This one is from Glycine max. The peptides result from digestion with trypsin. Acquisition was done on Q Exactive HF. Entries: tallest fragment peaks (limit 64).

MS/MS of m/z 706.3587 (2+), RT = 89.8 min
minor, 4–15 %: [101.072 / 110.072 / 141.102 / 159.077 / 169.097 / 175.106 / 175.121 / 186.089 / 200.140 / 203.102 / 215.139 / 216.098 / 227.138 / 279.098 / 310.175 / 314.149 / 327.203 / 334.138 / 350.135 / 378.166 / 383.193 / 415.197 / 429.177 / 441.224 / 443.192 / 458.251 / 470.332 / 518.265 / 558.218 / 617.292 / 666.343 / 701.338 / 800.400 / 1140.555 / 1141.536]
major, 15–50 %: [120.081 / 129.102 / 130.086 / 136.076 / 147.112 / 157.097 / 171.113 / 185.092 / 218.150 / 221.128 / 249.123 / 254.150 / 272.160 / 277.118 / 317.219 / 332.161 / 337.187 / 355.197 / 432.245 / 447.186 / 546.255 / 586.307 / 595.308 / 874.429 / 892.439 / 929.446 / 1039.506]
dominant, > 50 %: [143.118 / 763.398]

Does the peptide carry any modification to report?
No modification to report.

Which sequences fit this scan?
GLTTFEPAYDVAK
Reliability: 0.99

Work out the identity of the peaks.
mz,ion
763.398,y7
143.118,a2
447.186,internal PAYD
171.113,b2
120.081,immonium F
185.092,internal TT-H2O
136.076,immonium Y
892.439,y8
332.161,internal PAY
254.150,b3-H2O
130.086,y1-NH3
1039.506,y9
355.197,b4-H2O
129.102,y1-H2O
147.112,y1
221.128,internal TF-CO
249.123,internal TF
546.255,internal PAYDV
874.429,y8-H2O
218.150,y2
432.245,y4
272.160,b3
277.118,internal FE
317.219,y3
595.308,y5
169.097,internal PA
203.102,internal TT
175.106,internal TT-CO
1140.555,y10
617.292,internal PAYDVA
378.166,internal TFE
350.135,internal AYD
666.343,y6
279.098,internal YD
141.102,internal PA-CO
200.140,y2-H2O
215.139,internal LT